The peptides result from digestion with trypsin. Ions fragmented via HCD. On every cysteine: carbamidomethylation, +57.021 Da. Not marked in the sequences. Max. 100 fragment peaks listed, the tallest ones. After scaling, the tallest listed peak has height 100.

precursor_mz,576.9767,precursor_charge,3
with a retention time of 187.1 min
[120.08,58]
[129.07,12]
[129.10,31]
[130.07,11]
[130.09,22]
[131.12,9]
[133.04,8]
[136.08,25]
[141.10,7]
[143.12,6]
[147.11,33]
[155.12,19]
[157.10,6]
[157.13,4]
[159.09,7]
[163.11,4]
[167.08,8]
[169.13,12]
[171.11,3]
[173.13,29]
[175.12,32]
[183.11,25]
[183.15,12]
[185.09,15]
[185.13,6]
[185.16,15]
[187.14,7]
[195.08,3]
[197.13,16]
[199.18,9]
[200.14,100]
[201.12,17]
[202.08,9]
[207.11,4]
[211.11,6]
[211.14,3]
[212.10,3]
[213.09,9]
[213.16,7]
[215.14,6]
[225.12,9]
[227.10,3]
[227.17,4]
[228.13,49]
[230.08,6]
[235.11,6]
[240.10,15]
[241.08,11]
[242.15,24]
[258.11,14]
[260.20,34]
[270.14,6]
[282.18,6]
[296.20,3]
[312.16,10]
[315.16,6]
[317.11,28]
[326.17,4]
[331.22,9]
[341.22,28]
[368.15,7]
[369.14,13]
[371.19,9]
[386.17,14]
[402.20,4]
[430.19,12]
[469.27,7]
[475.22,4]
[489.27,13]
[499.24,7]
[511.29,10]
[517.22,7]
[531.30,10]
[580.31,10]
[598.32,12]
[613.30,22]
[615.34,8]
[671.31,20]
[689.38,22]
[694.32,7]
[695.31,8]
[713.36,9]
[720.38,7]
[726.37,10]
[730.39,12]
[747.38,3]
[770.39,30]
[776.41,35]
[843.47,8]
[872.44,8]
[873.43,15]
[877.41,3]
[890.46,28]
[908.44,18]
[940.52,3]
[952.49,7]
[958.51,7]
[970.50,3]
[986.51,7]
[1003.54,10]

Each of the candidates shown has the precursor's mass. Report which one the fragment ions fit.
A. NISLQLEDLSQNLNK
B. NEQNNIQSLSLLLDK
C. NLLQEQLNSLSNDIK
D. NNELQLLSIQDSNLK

Candidate C, NLLQEQLNSLSNDIK. Matches (b and y ions) = 3 for A, 1 for B, 12 for C and 2 for D.

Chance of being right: 0.99
Annotation: 200.14 [a2], 228.13 [b2], 776.41 [y7], 260.20 [y2], 147.11 [y1], 129.10 [y1-18], 341.22 [b3], 317.11 [internal SND], 890.46 [y8], 130.09 [y1-17], 689.38 [y6], 873.43 [y8-17], 386.17 [internal QEQ], 489.27 [y4], 598.32 [b5], 430.19 [internal LSND], 580.31 [b5-18], 1003.54 [y9], 726.37 [b6], 371.19 [internal LQE], 872.44 [y8-18], 368.15 [internal QEQ-18], 469.27 [b4], 986.51 [y9-17], 211.11 [b2-17], 315.16 [internal LNS], 402.20 [internal NSLS]
Another precursor seems to contribute: KPVADCVISIPSFFTDAERR (4+), giving 175.12 [y1], 331.22 [y2], 511.29 [b5], 531.30 [y4], 671.31 [b6], 770.39 [b7], 970.50 [b9]